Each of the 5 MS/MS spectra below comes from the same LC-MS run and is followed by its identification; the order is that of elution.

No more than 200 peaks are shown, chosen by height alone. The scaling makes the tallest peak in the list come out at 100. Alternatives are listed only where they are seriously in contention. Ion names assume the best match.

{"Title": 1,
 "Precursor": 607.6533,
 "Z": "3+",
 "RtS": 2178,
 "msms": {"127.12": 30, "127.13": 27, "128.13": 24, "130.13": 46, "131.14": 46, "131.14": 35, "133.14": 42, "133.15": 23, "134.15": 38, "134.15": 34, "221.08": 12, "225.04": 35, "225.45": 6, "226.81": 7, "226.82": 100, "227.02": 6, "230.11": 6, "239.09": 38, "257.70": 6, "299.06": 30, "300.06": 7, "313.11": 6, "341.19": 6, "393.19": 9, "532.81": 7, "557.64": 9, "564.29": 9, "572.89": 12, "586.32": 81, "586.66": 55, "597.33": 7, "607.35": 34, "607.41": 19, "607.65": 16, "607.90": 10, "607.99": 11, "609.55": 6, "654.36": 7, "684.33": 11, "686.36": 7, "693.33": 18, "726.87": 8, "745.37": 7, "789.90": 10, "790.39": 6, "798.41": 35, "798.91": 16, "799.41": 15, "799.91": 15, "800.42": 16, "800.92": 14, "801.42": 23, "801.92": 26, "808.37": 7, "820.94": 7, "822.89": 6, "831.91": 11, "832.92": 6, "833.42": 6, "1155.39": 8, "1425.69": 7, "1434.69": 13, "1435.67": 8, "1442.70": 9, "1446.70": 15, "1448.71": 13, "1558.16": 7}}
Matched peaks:
- 127.12: reporter
- 127.13: reporter
- 128.13: reporter
- 130.13: reporter
- 131.14: reporter
- 131.14: reporter
- 133.14: reporter
- 133.15: reporter
- 134.15: reporter
- 134.15: reporter
- 564.29: y4
- 586.32: precursor-CH4SO 3+
- 586.66: precursor-CH4SO 3+ 13C
- 607.65: precursor 3+
- 607.99: precursor 3+ 13C
- 686.36: b6 2+
- 693.33: y5
- 808.37: y6
Sequence: [+304.2071]-M[+15.9949]K[+304.2071]EDENFQR
Chance of being right: 90%
Molecular formula: C65[13C]14H127N17[15N]4O25S; Explained intensity: 44%; Source protein: General secretory pathway protein K (Bd1587, Q6MMN9); Precursor neutral mass: 1819.938 Da; Order not fixed by the main ion series: M1-E3, F7-R9

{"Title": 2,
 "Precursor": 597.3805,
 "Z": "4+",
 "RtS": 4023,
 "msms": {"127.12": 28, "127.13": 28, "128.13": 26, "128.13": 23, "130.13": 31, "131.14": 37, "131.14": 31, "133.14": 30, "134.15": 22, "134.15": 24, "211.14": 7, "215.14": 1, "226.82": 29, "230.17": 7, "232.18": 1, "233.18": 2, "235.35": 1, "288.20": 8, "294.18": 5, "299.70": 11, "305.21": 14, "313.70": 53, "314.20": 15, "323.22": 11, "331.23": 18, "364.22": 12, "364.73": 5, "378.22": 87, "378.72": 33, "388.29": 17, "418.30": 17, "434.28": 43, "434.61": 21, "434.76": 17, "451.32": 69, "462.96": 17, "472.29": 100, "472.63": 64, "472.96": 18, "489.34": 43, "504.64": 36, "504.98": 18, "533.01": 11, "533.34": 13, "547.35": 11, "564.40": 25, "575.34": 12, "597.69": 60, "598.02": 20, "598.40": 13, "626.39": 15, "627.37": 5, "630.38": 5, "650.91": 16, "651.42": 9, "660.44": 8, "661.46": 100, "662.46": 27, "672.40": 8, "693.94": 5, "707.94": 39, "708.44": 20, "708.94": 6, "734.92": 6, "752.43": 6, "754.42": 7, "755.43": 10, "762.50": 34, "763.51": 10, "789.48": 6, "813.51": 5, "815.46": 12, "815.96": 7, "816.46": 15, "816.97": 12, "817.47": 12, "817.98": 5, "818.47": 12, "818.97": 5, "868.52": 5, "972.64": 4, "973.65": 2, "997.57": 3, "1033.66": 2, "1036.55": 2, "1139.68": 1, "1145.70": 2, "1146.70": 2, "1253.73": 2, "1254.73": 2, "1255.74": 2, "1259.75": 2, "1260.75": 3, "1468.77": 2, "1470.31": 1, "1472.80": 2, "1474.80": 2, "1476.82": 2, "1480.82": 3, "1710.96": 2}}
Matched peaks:
- 127.12: reporter
- 127.13: reporter
- 128.13: reporter
- 128.13: reporter
- 130.13: reporter
- 131.14: reporter
- 131.14: reporter
- 133.14: reporter
- 134.15: reporter
- 134.15: reporter
- 211.14: internal PL
- 215.14: internal LT
- 305.21: cleaved tag
- 313.70: b3 2+
- 314.20: b3 2+ 13C
- 331.23: y3 2+
- 378.22: b4 2+
- 378.72: b4 2+ 13C
- 418.30: b1
- 434.28: b6 3+
- 434.61: b6 3+ 13C
- 434.76: b5 2+
- 451.32: y1
- 472.29: b7 3+
- 472.63: b7 3+ 13C
- 472.96: b7 3+ 13C2
- 489.34: b2
- 504.64: b8 3+
- 504.98: b8 3+ 13C
- 547.35: internal K[+304.2071]N
- 564.40: y2
- 626.39: b3
- 650.91: b6 2+
- 651.42: b6 2+ 13C
- 660.44: internal IK[+304.2071]N
- 661.46: y3
- 662.46: y3 13C
- 707.94: b7 2+
- 708.44: b7 2+ 13C
- 708.94: b7 2+ 13C2
- 755.43: b4
- 762.50: y4
- 763.51: y4 13C
- 789.48: internal EIK[+304.2071]N
- 868.52: b5
- 972.64: y6
- 973.65: y6 13C
Sequence: [+304.2071]-IAHEIK[+304.2071]NPLTPIK[+304.2071]
Chance of being right: 99%
Molecular formula: C92[13C]21H191N21[15N]6O27; Explained intensity: 76%; Source protein: histidine kinase (ntrY, Q6MIW0); Precursor neutral mass: 2385.493 Da; Order not fixed by the main ion series: none

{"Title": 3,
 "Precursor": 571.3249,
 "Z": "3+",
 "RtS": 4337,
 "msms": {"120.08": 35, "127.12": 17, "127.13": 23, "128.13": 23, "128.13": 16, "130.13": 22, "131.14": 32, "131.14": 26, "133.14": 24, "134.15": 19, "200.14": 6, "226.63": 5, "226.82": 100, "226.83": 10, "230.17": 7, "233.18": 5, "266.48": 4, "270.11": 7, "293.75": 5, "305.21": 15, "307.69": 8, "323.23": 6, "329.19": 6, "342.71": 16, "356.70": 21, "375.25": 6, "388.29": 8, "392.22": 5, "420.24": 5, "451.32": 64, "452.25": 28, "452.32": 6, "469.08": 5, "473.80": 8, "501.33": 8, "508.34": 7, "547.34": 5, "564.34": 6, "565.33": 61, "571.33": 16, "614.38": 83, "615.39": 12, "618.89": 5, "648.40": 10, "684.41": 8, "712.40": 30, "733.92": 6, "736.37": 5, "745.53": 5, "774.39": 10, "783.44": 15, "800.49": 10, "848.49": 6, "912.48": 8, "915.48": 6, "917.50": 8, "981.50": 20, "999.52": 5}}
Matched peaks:
- 120.08: imm F
- 127.12: reporter
- 127.13: reporter
- 128.13: reporter
- 128.13: reporter
- 130.13: reporter
- 131.14: reporter
- 131.14: reporter
- 133.14: reporter
- 134.15: reporter
- 305.21: cleaved tag
- 307.69: y2 2+
- 451.32: y1
- 452.25: b1
- 452.32: y1 13C
- 501.33: b2-CH4SO
- 565.33: b2
- 571.33: precursor 3+
- 614.38: y2
- 615.39: y2 13C
- 648.40: b3-CH4SO
- 684.41: a3
- 712.40: b3
- 783.44: b4
- 800.49: y4
- 848.49: b5-CH4SO
- 912.48: b5
- 981.50: b6-H2O
- 999.52: b6
Sequence: [+304.2071]-M[+15.9949]LFAESVYK[+304.2071]
Chance of being right: 99%
Molecular formula: C67[13C]14H128N12[15N]4O21S; Explained intensity: 69%; Source protein: Xaa-Pro aminopeptidase (pepP, Q6MN88); Precursor neutral mass: 1710.953 Da; Order not fixed by the main ion series: none

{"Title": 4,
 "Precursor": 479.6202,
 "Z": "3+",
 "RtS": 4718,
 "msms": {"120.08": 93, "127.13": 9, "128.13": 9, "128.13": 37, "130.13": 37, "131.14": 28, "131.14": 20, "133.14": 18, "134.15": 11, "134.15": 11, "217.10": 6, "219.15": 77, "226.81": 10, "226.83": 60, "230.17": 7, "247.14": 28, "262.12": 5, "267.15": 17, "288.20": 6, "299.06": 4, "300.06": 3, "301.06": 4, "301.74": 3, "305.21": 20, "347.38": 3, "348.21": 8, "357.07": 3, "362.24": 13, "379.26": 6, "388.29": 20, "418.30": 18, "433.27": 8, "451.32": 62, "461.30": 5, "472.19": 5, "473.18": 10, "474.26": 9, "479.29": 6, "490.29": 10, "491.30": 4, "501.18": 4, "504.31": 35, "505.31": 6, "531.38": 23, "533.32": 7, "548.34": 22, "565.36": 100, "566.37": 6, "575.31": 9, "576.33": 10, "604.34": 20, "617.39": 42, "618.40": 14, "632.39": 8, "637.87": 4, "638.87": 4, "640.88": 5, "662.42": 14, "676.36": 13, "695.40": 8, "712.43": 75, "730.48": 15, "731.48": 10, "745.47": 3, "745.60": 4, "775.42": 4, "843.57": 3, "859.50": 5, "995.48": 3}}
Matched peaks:
- 127.13: reporter
- 128.13: reporter
- 128.13: reporter
- 130.13: reporter
- 131.14: reporter
- 131.14: reporter
- 133.14: reporter
- 134.15: reporter
- 134.15: reporter
- 288.20: y2
- 305.21: cleaved tag
- 418.30: b1
- 474.26: y4
- 531.38: b2
- 575.31: y5
- 662.42: b3
- 676.36: y6
- 775.42: y7
Sequence: [+304.2071]-LLMVTTGEIR
Chance of being right: 90%
Molecular formula: C57[13C]7H114N14[15N]2O18S; Explained intensity: 25%; Source protein: Uncharacterized protein (Bd0334, Q6MQW8); Precursor neutral mass: 1435.839 Da; Order not fixed by the main ion series: G7-E8, I9-R10

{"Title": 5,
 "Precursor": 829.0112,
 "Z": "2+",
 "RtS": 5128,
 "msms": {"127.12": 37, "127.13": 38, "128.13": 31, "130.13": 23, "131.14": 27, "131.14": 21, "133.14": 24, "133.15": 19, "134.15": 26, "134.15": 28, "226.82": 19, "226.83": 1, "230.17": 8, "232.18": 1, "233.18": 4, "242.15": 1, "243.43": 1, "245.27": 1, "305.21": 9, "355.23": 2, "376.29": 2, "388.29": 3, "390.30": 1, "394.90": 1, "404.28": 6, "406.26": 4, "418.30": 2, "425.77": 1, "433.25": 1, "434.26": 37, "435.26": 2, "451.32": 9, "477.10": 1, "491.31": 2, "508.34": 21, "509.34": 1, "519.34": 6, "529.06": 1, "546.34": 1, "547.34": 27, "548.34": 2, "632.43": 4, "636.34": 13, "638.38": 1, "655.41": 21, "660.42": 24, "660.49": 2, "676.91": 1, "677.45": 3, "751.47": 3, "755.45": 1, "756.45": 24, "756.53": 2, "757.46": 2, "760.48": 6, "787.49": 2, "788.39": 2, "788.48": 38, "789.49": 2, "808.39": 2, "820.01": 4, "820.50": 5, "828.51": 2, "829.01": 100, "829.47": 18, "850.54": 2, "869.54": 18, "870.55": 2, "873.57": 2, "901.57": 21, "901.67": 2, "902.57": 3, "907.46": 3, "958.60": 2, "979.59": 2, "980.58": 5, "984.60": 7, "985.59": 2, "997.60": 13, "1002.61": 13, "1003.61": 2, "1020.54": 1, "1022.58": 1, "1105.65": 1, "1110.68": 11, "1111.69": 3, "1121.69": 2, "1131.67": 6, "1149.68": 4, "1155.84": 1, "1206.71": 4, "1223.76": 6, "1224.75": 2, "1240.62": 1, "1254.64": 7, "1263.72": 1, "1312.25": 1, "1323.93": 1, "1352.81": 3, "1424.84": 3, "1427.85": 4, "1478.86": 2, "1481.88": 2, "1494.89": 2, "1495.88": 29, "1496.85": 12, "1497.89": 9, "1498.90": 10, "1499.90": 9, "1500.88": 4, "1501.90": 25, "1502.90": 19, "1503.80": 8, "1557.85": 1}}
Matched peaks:
- 127.12: reporter
- 127.13: reporter
- 128.13: reporter
- 130.13: reporter
- 131.14: reporter
- 131.14: reporter
- 133.14: reporter
- 133.15: reporter
- 134.15: reporter
- 134.15: reporter
- 242.15: internal LQ
- 305.21: cleaved tag
- 355.23: internal ILQ
- 406.26: a1
- 434.26: b1
- 435.26: b1 13C
- 451.32: y1
- 491.31: y2-NH3
- 508.34: y2
- 509.34: y2 13C
- 519.34: a2
- 547.34: b2
- 548.34: b2 13C
- 632.43: a3
- 638.38: y3-NH3
- 655.41: y3
- 660.42: b3
- 756.45: y4
- 757.46: y4 13C
- 760.48: a4
- 788.48: b4
- 789.49: b4 13C
- 820.01: precursor-H2O 2+
- 820.50: precursor-NH3 2+
- 829.01: precursor 2+
- 869.54: y5
- 870.55: y5 13C
- 873.57: a5
- 901.57: b5
- 902.57: b5 13C
- 979.59: y6-H2O
- 980.58: y6-NH3
- 984.60: b6-H2O
- 997.60: y6
- 1002.61: b6
- 1003.61: b6 13C
- 1110.68: y7
- 1111.69: y7 13C
- 1121.69: a7
- 1131.67: b7-H2O
- 1149.68: b7
- 1206.71: b8
- 1223.76: y8
Sequence: [+304.2071]-EILQLTFGK[+304.2071]
Chance of being right: 99%
Molecular formula: C65[13C]14H131N13[15N]4O20; Explained intensity: 73%; Source protein: Putative amidase (Bd2708, Q6MJR1); Precursor neutral mass: 1656.008 Da; Order not fixed by the main ion series: none
Apparently also in the isolation window: [+304.2071]-VSFIVGDSLNFR [z=2] - y5 636.34, b4 751.47, y7 808.39, y8 907.46, b7 1022.58, y11 1254.64

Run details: The specimen is from Bdellovibrio bacteriovorus HD100. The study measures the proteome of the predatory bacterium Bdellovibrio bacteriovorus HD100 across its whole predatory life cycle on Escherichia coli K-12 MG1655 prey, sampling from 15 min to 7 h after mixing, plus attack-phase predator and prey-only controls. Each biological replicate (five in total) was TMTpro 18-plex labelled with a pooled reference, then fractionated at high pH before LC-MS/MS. Recorded for this sample: strain: HD100 and K-12 MG1655; material: cell pellet; genotype: wild type; medium: Ca/HEPES buffer. Cleaved with trypsin. The mass spectrometer was Orbitrap Fusion Lumos.